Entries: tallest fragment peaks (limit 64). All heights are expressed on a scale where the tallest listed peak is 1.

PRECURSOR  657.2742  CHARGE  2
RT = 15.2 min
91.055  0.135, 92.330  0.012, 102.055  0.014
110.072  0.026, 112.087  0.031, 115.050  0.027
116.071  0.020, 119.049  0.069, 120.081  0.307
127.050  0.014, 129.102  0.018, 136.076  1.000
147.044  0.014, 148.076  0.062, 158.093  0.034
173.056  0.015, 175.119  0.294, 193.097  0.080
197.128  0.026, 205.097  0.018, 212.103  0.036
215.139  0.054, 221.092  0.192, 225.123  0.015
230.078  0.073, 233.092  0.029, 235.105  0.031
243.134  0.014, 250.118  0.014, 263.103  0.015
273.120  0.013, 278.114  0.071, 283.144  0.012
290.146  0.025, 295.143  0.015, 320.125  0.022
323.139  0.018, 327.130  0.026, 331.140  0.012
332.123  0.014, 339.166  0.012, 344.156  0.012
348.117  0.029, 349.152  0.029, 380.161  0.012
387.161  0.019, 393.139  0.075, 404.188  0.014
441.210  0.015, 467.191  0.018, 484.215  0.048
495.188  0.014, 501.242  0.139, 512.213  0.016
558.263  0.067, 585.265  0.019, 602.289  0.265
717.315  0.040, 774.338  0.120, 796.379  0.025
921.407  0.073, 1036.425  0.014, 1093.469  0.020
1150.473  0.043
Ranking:
  YGGDFGDTPNDR	very strong, 99%
Chemical formula: C55H76N16O22
Bonds covered: 11 of 11
Annotation: 136.076 [imm(Y)], 120.081 [imm(F)], 175.119 [y1], 602.289 [y5], 221.092 [b2], 501.242 [y4], 774.338 [y7], 193.097 [a2], 393.139 [b4], 230.078 [ND internal], 921.407 [y8], 278.114 [b3], 484.215 [y4-NH3], 1150.473 [y11], 717.315 [y6], 212.103 [PN internal], 158.093 [y1-NH3], 112.087 [imm(R-NH3)], 115.050 [GG internal], 327.130 [PND internal], 290.146 [y2], 320.125 [GDF internal], 585.265 [y5-NH3], 387.161 [y3-NH3], 205.097 [FG internal], 263.103 [DF internal], 173.056 [GD internal], 404.188 [y3], 250.118 [a3], 1036.425 [y9], 273.120 [y2-NH3]

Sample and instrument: Digestion of the proteins employed trypsin. Fragmentation = HCD.